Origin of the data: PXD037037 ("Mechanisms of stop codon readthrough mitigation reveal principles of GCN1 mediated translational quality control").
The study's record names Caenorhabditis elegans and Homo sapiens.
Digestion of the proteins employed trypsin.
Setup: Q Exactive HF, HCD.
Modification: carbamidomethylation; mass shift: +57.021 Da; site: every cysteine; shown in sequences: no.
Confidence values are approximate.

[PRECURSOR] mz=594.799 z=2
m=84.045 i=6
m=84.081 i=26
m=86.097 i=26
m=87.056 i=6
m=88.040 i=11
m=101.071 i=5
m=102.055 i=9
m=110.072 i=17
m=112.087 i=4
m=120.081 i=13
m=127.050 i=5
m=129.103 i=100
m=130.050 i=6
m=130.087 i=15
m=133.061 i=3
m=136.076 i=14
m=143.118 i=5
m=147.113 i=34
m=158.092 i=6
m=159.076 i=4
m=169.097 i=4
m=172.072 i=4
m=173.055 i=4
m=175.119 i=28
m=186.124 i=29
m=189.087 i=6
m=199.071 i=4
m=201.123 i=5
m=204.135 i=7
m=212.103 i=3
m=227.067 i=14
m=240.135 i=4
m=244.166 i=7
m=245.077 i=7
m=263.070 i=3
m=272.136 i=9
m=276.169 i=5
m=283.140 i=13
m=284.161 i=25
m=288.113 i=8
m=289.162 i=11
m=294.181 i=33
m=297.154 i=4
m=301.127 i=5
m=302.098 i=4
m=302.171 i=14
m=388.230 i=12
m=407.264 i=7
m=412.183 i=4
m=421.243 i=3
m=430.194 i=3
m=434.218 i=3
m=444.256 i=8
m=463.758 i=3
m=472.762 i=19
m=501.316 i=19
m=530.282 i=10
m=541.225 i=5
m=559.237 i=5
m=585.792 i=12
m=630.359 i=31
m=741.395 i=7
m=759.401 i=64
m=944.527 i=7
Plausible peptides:
- [+42.0106]-SDGKEELVNR [confident]
Calculated mass: 1187.5782 Da | Intensity explained: 52% | Bond coverage: 9 of 9 | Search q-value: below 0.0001 | Organism: Caenorhabditis elegans | Measured neutral mass: 1187.583 Da | Order not fixed by the main ion series: none
Labelled peaks: [(759.401, "y6+"), (630.359, "y5+"), (186.124, "int GK"), (175.119, "y1+"), (86.097, "immonium L/I"), (84.081, "immonium K-NH3"), (472.762, "y8++"), (501.316, "y4+"), (227.067, "b2-H2O+"), (388.230, "y3+"), (585.792, "precursor-H2O++"), (88.040, "immonium D"), (289.162, "y2+"), (530.282, "y9++"), (102.055, "a1+"), (272.136, "y2-NH3+"), (444.256, "y7++"), (741.395, "y6-H2O+"), (944.527, "y8+"), (245.077, "b2+"), (130.050, "b1+"), (84.045, "immonium E-H2O"), (158.092, "y1-NH3+"), (87.056, "immonium N"), (541.225, "b5-H2O+"), (559.237, "b5+"), (112.087, "immonium R-NH3"), (302.098, "b3+"), (412.183, "b4-H2O+"), (173.055, "int DG"), (430.194, "b4+"), (463.758, "y8-H2O++")]